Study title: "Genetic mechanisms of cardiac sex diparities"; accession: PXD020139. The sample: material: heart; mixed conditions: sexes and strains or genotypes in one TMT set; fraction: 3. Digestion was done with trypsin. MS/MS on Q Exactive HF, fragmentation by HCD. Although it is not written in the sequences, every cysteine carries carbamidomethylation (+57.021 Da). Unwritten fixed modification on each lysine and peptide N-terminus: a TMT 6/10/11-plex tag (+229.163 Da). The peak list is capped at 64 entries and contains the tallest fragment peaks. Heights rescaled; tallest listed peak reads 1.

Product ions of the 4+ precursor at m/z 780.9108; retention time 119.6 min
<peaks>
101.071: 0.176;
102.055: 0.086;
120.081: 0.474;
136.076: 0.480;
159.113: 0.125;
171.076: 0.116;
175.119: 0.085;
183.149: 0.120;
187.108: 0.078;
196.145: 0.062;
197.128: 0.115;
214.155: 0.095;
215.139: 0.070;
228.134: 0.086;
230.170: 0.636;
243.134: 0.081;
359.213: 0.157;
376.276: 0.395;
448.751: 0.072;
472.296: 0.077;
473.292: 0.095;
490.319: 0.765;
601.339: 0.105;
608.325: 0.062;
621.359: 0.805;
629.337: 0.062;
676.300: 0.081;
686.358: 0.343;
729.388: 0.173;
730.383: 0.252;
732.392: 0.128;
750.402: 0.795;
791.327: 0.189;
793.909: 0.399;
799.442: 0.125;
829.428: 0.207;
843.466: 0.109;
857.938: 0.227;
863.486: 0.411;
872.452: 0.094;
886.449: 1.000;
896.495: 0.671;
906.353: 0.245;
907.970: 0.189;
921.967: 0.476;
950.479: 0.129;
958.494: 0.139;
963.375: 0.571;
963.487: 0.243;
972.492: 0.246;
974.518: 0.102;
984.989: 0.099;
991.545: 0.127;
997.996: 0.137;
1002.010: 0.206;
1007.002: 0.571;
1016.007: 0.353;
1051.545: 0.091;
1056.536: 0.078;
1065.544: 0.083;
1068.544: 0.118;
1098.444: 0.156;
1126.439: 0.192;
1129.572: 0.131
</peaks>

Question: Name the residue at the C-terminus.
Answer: Lysine, i.e. K.

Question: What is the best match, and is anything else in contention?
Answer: ELEEISERLEEAGGATSVQIEMNK [99%]

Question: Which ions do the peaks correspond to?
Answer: 101.07: Imm-Q, 102.06: Imm-E, 159.11: internal SV-CO, 187.11: internal SV, 215.14: internal LE-CO, 228.13: internal VQ, 230.17: tag ion, 243.13: internal LE, 359.21: b(1), 376.28: y(1), 472.30: b(2), 473.29: y(2)-NH3, 490.32: y(2), 601.34: b(3), 608.33: b(8)++, 621.36: y(3), 729.39: b(10)++, 730.38: b(4), 732.39: y(12)++, 750.40: y(4), 793.91: b(11)++, 829.43: b(12)++, 843.47: b(5), 857.94: b(13)++, 863.49: y(5), 886.45: b(14)++, 921.97: b(15)++, 963.49: b(16)-H2O++, 972.49: b(16)++, 974.52: y(6)-NH3, 991.55: y(6), 1007.00: b(17)-H2O++, 1016.01: b(17)++, 1056.54: b(18)-H2O++, 1065.54: b(18)++, 1129.57: b(19)++